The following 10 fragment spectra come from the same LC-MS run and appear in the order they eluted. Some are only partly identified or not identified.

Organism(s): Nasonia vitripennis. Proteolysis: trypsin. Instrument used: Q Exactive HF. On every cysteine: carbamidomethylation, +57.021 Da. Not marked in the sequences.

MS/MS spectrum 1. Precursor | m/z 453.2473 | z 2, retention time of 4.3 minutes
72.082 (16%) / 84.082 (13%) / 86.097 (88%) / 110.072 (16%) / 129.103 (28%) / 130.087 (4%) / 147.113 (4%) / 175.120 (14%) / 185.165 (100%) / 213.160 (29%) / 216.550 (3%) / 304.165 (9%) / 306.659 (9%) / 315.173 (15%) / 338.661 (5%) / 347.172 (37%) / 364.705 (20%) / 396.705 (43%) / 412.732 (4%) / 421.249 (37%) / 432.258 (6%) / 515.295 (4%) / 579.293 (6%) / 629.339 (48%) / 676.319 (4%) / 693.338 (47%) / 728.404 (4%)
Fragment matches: 175.120 (y1 +R), 304.165 (y2 +E), 432.258 (y3 +K), 579.293 (y4 +M[Oxidation]), 693.338 (y5 +N), 347.172 (y5(2+)), 396.705 (y6(2+) +V), 213.160 (b2 +IV), 515.295 (y4-CH4SO), 629.339 (y5-CH4SO), 676.319 (y5-NH3), 315.173 (y5-CH4SO(2+)), 338.661 (y5-NH3(2+)), 728.404 (y6-CH4SO), 364.705 (y6-CH4SO(2+)), 185.165 (a2), 421.249 (prec-CH4SO(2+)), 72.082 (immonium V), 84.082 (immonium K-NH3), 86.097 (immonium L/I)
Leading candidate: IVNM[Oxidation]KER
Conf.: 0.99
Also possible: none in contention
PTMs: oxidation on M4
Explained intensity: 89%

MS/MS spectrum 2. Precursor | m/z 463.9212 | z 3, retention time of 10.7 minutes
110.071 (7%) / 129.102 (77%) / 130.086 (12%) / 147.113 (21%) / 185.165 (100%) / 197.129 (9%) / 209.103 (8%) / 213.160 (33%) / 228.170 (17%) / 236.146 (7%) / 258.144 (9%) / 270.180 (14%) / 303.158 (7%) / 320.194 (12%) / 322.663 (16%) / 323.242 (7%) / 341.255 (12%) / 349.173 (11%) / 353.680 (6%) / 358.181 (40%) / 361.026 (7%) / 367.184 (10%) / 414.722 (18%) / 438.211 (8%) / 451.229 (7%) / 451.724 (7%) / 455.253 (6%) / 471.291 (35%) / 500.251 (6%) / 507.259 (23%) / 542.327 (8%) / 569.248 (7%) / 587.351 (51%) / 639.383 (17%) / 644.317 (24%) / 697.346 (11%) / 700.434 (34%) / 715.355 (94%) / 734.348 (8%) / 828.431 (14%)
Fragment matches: 147.113 (y1 +K), 471.291 (y4 +PVQ), 236.146 (y4(2+)), 542.327 (y5 +A), 639.383 (y6 +P), 320.194 (y6(2+)), 129.102 (y1-H2O), 130.086 (y1-NH3), 258.144 (y2-NH3), 303.158 (b5-NH3(2+)), 734.348 (b6-NH3), 367.184 (b6-H2O(2+)), 451.229 (b8-H2O(2+)), 451.724 (b8-NH3(2+)), 500.251 (b9-NH3(2+)), 110.071 (immonium H)
Leading candidate: QIKHDEPAPVQK
Conf.: 0.90
Also possible: none in contention
PTMs: none
Explained intensity: 30%

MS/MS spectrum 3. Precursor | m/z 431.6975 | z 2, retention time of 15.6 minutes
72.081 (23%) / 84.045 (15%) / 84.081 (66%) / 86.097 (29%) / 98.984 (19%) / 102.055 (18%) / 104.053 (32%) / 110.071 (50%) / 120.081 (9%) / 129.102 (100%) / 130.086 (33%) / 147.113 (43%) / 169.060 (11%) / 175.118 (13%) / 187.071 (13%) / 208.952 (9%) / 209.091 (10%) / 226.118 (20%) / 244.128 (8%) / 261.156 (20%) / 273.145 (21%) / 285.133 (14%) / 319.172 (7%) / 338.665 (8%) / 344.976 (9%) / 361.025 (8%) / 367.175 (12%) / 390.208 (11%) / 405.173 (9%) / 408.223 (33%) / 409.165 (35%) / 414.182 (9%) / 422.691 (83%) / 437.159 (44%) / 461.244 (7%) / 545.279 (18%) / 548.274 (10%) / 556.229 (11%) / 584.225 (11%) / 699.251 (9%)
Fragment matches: 147.113 (y1 +K), 261.156 (y2 +N), 408.223 (y3 +F), 545.279 (y4 +H), 273.145 (y4(2+)), 338.665 (y5(2+) +M), 367.175 (y6(2+) +G), 187.071 (b2 +EG), 129.102 (y1-H2O), 130.086 (y1-NH3), 244.128 (y2-NH3), 169.060 (b2-H2O), 437.159 (b4-H2O), 584.225 (b5-H2O), 699.251 (b6-NH3), 102.055 (a1), 422.691 (prec-H2O(2+)), 285.133 (internal HF), 84.045 (immonium E-H2O), 84.081 (immonium K-NH3), 104.053 (immonium M), 110.071 (immonium H), 120.081 (immonium F)
Leading candidate: EGMHFNK
Conf.: 0.99
Also possible: none in contention
PTMs: none
Explained intensity: 74%

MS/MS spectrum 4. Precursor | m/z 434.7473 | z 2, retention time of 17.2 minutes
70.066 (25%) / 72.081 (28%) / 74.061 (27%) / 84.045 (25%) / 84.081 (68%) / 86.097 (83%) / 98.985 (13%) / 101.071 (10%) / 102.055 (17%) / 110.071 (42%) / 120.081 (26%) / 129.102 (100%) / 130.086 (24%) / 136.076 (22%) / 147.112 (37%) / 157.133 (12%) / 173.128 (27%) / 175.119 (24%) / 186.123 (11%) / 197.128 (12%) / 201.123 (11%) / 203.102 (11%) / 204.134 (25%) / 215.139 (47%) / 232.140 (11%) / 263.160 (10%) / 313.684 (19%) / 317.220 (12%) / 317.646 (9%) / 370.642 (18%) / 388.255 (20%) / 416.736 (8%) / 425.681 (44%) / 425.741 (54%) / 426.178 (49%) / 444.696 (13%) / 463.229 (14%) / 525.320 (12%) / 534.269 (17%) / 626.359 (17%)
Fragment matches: 147.112 (y1 +K), 204.134 (y2 +G), 317.220 (y3 +L), 388.255 (y4 +A), 525.320 (y5 +H), 263.160 (y5(2+)), 626.359 (y6 +T), 313.684 (y6(2+)), 129.102 (y1-H2O), 130.086 (y1-NH3), 186.123 (y2-H2O), 463.229 (b4-H2O), 534.269 (b5-H2O), 102.055 (a1), 215.139 (a2), 425.741 (prec-H2O(2+)), 74.061 (immonium T), 84.045 (immonium E-H2O), 84.081 (immonium K-NH3), 86.097 (immonium L/I), 110.071 (immonium H)
Leading candidate: ELTHALGK
Conf.: 0.99
Also possible: none in contention
PTMs: none
Explained intensity: 65%

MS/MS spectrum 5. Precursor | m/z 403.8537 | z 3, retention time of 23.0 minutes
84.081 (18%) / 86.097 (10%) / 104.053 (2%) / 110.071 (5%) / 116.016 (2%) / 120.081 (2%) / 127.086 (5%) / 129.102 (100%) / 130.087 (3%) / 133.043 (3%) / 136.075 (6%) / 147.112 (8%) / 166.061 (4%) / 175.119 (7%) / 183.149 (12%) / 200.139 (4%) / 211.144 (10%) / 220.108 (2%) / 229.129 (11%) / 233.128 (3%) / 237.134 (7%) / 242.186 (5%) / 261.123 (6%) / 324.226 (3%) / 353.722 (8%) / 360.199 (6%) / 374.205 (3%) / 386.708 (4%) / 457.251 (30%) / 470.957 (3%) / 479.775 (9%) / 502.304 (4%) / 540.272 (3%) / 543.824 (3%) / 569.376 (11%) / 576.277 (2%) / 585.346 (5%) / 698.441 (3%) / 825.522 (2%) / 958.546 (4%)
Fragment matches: 147.112 (y1 +K), 386.708 (y7(2+)), 129.102 (y1-H2O), 130.087 (y1-NH3), 84.081 (immonium K-NH3), 110.071 (immonium H), 120.081 (immonium F), 133.043 (immonium C(cam)), 136.075 (immonium Y)
Leading candidate: NCYGQHVGFK
Conf.: 0.60
Also possible: other (0.40)

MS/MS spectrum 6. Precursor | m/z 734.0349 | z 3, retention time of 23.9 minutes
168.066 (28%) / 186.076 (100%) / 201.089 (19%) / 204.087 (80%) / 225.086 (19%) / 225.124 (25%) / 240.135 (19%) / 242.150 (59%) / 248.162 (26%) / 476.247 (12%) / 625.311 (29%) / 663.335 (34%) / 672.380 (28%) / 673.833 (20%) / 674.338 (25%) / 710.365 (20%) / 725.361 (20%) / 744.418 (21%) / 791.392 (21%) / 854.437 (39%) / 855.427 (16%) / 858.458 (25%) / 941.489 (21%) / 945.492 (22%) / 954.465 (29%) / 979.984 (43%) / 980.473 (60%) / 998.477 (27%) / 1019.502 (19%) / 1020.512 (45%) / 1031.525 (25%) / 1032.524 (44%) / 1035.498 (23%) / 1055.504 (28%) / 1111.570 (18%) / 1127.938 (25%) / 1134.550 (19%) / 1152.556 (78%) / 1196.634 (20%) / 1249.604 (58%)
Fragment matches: 248.162 (y2 +TK), 663.335 (y6), 791.392 (y7 +Q), 954.465 (y8 +Y), 1055.504 (y9 +T), 1152.556 (y10 +P), 1249.604 (y11 +P), 625.311 (y11(2+)), 673.833 (y12(2+) +P), 979.984 (y18(2+)), 242.150 (b2 +IQ), 854.437 (b8), 476.247 (b9(2+) +P), 1134.550 (y10-H2O), 1035.498 (y19-NH3(2+)), 225.124 (b2-NH3), 1031.525 (b10-NH3), 674.338 (y12(2+) M+1)
Leading candidate: IQNEKPSGPPPTYQASQETK
Conf.: 0.90
Also possible: none in contention
PTMs: none
Explained intensity: 46%

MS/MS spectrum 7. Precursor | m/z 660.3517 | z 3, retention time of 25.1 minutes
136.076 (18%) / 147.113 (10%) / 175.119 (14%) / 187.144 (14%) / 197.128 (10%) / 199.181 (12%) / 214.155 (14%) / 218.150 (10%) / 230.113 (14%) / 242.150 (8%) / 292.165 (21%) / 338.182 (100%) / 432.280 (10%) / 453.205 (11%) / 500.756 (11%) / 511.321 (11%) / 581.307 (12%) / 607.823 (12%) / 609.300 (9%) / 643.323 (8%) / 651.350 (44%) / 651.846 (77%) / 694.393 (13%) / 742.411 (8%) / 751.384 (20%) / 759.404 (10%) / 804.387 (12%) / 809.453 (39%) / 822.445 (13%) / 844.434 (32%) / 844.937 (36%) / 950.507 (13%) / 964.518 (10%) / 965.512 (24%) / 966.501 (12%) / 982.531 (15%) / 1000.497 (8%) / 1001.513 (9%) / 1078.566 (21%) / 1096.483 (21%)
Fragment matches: 147.113 (y1 +K), 218.150 (y2 +A), 511.321 (y5 +PPV), 809.453 (y8 +PNS), 751.384 (y14(2+)), 844.434 (y16(2+) +SV), 292.165 (b2 +YK), 694.393 (y7-H2O), 136.076 (immonium Y), 844.937 (y16(2+) M+1)
Leading candidate: YKSVTGQDYKPNSPPVAK
Conf.: 0.90
Also possible: none in contention
PTMs: none
Explained intensity: 27%

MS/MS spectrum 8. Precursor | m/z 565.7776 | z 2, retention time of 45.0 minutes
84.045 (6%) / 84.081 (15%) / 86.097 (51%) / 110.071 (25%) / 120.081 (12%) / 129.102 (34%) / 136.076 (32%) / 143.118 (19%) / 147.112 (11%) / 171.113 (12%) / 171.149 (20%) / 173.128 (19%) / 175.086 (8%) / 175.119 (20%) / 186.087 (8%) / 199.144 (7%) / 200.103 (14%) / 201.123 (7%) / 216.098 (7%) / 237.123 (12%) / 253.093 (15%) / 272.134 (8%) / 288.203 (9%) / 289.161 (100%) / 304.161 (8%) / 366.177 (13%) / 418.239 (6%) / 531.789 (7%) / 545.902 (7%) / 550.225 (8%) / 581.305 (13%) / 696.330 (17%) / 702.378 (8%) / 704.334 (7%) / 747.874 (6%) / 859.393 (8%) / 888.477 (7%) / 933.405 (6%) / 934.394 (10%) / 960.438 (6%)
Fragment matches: 418.239 (y4), 581.305 (y5 +Y), 696.330 (y6 +D), 859.393 (y7 +Y), 960.438 (y8 +T), 171.113 (b2 +GL), 143.118 (a2), 86.097 (immonium L/I), 136.076 (immonium Y)
Leading candidate: GLTYDYGSRV
Conf.: 0.99
Also possible: none in contention
PTMs: none
Explained intensity: 27%

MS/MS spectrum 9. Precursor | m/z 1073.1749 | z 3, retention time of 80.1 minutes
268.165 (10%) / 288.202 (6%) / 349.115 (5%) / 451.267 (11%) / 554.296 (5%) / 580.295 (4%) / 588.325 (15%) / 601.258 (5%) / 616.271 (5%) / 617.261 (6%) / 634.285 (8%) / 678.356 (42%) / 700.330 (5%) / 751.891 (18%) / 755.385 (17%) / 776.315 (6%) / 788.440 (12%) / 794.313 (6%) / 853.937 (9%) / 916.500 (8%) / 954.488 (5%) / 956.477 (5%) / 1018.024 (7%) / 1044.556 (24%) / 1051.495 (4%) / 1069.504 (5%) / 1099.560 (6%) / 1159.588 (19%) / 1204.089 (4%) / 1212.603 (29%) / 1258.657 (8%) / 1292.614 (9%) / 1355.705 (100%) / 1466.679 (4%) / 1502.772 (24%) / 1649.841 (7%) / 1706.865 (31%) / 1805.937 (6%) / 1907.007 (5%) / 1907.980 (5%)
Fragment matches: 288.202 (y2 +LR), 451.267 (y3 +Y), 588.325 (y4 +H), 788.440 (y6 +SL), 916.500 (y7 +Q), 1044.556 (y8 +Q), 1159.588 (y9 +D), 580.295 (y9(2+)), 1258.657 (y10 +V), 1355.705 (y11 +P), 678.356 (y11(2+)), 1502.772 (y12 +F), 751.891 (y12(2+)), 1649.841 (y13 +F), 1706.865 (y14 +G), 853.937 (y14(2+)), 1805.937 (y15 +V), 1018.024 (y18(2+) +GAT), 1099.560 (y19(2+) +Y), 1212.603 (y21(2+) +PE), 1292.614 (y22(2+) +C), 1466.679 (y25(2+) +SNM[Oxidation]), 634.285 (b6), 794.313 (b7 +C), 1204.089 (y21-NH3(2+)), 268.165 (b3-H2O), 616.271 (b6-H2O), 617.261 (b6-NH3), 776.315 (b7-H2O), 349.115 (internal SNM[Oxidation])
Leading candidate: ATISNM[Oxidation]CPEYGATVGFFPVDQQSLHYLR
Conf.: 0.99
Also possible: none in contention
PTMs: oxidation on M6
Explained intensity: 88%

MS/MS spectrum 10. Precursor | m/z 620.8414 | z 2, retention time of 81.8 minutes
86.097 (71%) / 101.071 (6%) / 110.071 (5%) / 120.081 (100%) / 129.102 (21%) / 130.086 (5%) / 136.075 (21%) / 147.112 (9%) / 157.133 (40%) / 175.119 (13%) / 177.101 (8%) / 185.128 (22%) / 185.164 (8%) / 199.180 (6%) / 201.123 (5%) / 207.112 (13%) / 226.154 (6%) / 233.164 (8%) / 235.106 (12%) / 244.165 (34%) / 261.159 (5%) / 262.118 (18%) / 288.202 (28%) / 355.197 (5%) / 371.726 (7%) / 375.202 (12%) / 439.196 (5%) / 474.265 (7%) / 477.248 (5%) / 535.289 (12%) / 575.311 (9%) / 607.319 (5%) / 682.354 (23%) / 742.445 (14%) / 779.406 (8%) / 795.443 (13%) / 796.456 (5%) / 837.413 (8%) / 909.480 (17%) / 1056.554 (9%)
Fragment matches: 147.112 (y1 +K), 244.165 (y2 +P), 535.289 (y4 +YQ), 682.354 (y5 +F), 795.443 (y6 +L), 909.480 (y7 +N), 1056.554 (y8 +F), 185.128 (b2 +AL), 129.102 (y1-H2O), 130.086 (y1-NH3), 226.154 (y2-H2O), 355.197 (y3-NH3), 157.133 (a2), 233.164 (internal LF-CO), 261.159 (internal LF), 262.118 (internal FN), 375.202 (internal LFN), 439.196 (internal FYQ), 86.097 (immonium L/I), 101.071 (immonium Q), 120.081 (immonium F), 136.075 (immonium Y)
Leading candidate: ALFNLFYQPK
Conf.: 0.99
Also possible: none in contention
PTMs: none
Explained intensity: 73%